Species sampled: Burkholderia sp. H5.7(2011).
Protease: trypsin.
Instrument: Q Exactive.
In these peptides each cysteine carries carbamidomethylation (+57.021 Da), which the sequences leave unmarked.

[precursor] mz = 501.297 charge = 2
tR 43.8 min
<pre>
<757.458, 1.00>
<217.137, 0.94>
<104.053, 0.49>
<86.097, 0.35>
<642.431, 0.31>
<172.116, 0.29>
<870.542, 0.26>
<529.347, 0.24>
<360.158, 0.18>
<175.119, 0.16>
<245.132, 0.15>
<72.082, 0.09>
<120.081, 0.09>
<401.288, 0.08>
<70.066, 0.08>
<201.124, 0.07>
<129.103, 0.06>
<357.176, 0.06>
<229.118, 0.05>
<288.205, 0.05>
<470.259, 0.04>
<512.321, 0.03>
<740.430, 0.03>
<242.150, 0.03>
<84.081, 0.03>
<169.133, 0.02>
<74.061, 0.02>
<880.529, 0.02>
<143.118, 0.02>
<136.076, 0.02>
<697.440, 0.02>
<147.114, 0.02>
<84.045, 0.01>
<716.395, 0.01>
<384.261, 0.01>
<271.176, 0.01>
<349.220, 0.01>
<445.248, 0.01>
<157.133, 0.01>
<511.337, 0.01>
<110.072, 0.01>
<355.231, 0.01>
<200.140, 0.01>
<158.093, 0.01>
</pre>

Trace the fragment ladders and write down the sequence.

The precursor ion (m/z 501.297, charge 2+) has a neutral mass of 1000.579 Da.

y series, read from the C-terminus, beginning at water plus a proton (19.018):
y1 175.119: +156.101 = R
y2 288.205: +113.086 = L/I
y3 401.288: +113.083 = L/I
y4 529.347: +128.059 = Q
y5 642.431: +113.084 = L/I
y6 757.458: +115.027 = D
y7 870.542: +113.084 = L/I
The gap from the last y ion to the whole peptide (MH+) is 131.04, which corresponds to M

We read the b series from the N-terminus, starting from a proton (1.007):
b2 245.132: +244.125 = a gap that fits F + P, or L/I + M (order open)
b3 360.158: +115.026 = D

So the match is MLDIQLLR, and its mass works out to 1000.574 Da. The mass differences alone cannot distinguish L from I.

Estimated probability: 99%
What each peak is: 175.119 is y1+ | 288.205 is y2+ | 401.288 is y3+ | 529.347 is y4+ | 642.431 is y5+ | 757.458 is y6+ | 870.542 is y7+ | 245.132 is b2+ | 360.158 is b3+ | 158.093 is y1-NH3+ | 271.176 is y2-NH3+ | 384.261 is y3-NH3+ | 511.337 is y4-H2O+ | 512.321 is y4-NH3+ | 740.430 is y6-NH3+ | 217.137 is a2+ | 201.124 is int. LD-CO | 229.118 is int. LD | 242.150 is int. IQ | 357.176 is int. DIQ | 470.259 is int. LDIQ | 84.045 is Q-NH3 immonium | 86.097 is L/I immonium | 104.053 is M immonium